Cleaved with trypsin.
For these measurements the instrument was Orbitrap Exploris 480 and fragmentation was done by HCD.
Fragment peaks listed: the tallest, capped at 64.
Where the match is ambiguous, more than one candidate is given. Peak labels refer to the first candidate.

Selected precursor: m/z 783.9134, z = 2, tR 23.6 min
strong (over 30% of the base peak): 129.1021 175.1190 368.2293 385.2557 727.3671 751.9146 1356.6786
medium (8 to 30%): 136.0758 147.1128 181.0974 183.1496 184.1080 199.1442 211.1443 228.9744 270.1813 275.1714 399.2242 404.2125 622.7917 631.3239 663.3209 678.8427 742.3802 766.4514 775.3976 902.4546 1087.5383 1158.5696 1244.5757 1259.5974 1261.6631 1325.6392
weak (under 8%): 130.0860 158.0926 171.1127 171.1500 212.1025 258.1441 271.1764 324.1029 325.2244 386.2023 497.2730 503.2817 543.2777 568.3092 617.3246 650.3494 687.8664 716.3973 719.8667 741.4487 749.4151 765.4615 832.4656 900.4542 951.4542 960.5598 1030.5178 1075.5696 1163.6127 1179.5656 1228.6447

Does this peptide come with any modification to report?
Yes, modified as follows: oxidation on M7.

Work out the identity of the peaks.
[(147.1128, "y1"), (275.1714, "y3"), (404.2125, "y4"), (503.2817, "y5"), (650.3494, "y6"), (749.4151, "y7"), (1325.6392, "y12"), (663.3209, "y12 2+"), (719.8667, "y13 2+"), (543.2777, "b5"), (1163.6127, "b10"), (129.1021, "y1-H2O"), (130.0860, "y1-NH3"), (258.1441, "y3-NH3"), (386.2023, "y4-H2O"), (631.3239, "y12-CH4SO 2+"), (687.8664, "y13-CH4SO 2+"), (900.4542, "b8-NH3"), (751.9146, "precursor-CH4SO 2+"), (775.3976, "precursor-NH3 2+")]

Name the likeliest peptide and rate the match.
#1 KIGEDKM[+15.9949]VFVEGAK (prob. 0.99)

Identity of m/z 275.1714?
At m/z 275.1714: y3, corresponding to the last 3 residues (GAK), charge 1+.

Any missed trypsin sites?
n = 2; after K1 and K6.

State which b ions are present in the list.
b5 and b10.

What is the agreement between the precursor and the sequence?
That is an error of -0.1 ppm, since the calculated m/z is 783.9134.